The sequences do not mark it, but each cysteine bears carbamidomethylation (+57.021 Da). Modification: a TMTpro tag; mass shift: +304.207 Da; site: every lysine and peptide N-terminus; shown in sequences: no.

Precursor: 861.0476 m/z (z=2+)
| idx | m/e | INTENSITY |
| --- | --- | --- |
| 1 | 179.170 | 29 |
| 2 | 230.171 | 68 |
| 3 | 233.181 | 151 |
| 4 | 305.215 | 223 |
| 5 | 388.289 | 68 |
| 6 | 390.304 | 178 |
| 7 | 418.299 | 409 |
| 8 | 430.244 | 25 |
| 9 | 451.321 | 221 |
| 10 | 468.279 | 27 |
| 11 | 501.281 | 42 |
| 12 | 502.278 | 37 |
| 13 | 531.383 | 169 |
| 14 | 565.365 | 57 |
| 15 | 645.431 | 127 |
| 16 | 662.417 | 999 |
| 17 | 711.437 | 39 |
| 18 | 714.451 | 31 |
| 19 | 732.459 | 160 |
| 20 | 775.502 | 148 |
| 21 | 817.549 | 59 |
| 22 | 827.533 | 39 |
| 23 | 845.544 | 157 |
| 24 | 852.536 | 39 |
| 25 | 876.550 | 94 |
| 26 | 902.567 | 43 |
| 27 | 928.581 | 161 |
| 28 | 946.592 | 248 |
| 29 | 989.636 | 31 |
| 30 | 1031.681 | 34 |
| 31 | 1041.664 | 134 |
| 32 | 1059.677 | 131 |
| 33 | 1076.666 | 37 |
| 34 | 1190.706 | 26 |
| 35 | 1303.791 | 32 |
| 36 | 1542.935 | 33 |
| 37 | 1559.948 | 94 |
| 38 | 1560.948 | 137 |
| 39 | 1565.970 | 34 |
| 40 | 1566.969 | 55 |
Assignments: 451.321 y1 +K | 565.365 y2 +N | 662.417 y3 +P | 775.502 y4 +L | 876.550 y5 +T | 989.636 y6 +L | 1076.666 y7 +S | 1190.706 y8 +N | 1303.791 y9 +L | 418.299 b1 +I | 531.383 b2 +L | 645.431 b3 +N | 732.459 b4 +S | 845.544 b5 +L | 946.592 b6 +T | 1059.677 b7 +L | 714.451 b4-H2O | 827.533 b5-H2O | 928.581 b6-H2O | 1041.664 b7-H2O | 390.304 a1 | 817.549 a5 | 1031.681 a7 | 852.536 p-NH3++ | 305.215 whole tag
Sequence: ILNSLTLPNK
Confidence: 99%
Chemical formula: C66[13C]14H139N15[15N]4O21 | Explained intensity: 82% | Neutral mass: 1720.081 Da

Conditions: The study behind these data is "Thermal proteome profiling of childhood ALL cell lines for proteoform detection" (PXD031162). Species: Homo sapiens. Sample conditions: material: cells; health: childhood B cell precursor acute lymphoblastic leukemia; extract: soluble protein after heat treatment; fraction: 56. The digestion used trypsin. These are HCD spectra acquired on Q Exactive HF.